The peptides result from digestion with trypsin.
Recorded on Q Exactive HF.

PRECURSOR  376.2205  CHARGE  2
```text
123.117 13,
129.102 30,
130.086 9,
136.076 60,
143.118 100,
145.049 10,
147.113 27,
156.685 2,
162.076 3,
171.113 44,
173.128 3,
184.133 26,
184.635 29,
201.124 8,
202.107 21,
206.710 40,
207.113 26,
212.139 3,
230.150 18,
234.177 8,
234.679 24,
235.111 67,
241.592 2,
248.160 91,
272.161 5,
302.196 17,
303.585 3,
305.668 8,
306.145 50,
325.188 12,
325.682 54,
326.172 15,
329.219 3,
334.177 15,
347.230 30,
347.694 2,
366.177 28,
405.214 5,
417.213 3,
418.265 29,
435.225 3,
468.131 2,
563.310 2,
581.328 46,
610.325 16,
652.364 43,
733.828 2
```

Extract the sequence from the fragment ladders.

The 2+ precursor ion, m/z 376.2205, has neutral mass 750.426 Da.

We read the y series from the C-terminus, starting from water plus a proton (19.018):
y1 147.113: +128.095 = K
y2 248.160: +101.047 = T
y3 347.230: +99.070 = V
y4 418.265: +71.035 = A
y5 581.328: +163.063 = Y
y6 652.364: +71.036 = A
From the end of the y ladder to the whole peptide (MH+): 99.07 = V

The b ladder begins at 1.007 (a proton) and is read from the N-terminus:
b2 171.113: +170.106 = possibly A + V, or G + L/I (order not shown)
b3 334.177: +163.064 = Y
b4 405.214: +71.037 = A
Difference between MH+ less water and the last b ion: 328.21 = a gap that this step does not resolve

Answer: the peptide is VAYAVTK, with calculated mass 750.428 Da.

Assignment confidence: very strong
Fragment assignments: 147.113: y1, 248.160: y2, 347.230: y3, 418.265: y4, 581.328: y5, 652.364: y6, 171.113: b2, 334.177: b3, 405.214: b4, 129.102: y1-H2O, 130.086: y1-NH3, 230.150: y2-H2O, 329.219: y3-H2O, 201.124: y4-NH3^2+, 143.118: a2, 272.161: int. AVT, 306.145: int. AYA, 435.225: int. YAVT, 136.076: immonium Y